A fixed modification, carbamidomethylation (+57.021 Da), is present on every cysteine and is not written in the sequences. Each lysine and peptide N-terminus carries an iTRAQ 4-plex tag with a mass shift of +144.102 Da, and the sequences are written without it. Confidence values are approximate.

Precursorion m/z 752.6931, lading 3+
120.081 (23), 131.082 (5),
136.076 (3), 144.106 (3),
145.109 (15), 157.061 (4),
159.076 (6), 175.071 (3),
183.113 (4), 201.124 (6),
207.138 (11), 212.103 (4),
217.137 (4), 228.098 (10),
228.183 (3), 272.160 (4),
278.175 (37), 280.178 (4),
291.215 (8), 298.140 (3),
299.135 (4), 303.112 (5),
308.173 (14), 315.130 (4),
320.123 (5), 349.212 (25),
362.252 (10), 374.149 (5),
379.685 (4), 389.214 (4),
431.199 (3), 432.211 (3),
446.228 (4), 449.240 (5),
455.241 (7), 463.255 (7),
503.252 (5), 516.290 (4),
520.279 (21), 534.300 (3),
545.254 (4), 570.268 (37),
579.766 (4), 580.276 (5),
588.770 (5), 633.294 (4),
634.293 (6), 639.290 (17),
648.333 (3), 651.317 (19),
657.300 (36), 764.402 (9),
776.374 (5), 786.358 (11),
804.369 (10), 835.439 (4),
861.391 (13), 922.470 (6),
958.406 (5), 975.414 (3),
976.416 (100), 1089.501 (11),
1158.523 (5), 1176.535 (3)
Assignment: EM[+15.9949]VSFNTVVLDSVQDCPR
Confidence: 45%
Alternative assignments: none
Observed mass: 2255.057 Da
Explained peaks: 120.081 -> Imm-F, 145.109 -> whole tag, 431.199 -> y7^2, 545.254 -> y9^2, 861.391 -> y7, 958.406 -> y8-H2O, 976.416 -> y8, 1089.501 -> y9

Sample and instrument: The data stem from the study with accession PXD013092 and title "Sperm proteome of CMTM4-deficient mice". Organism: Mus musculus. The sample was digested using trypsin. Instrument for these spectra: Q Exactive.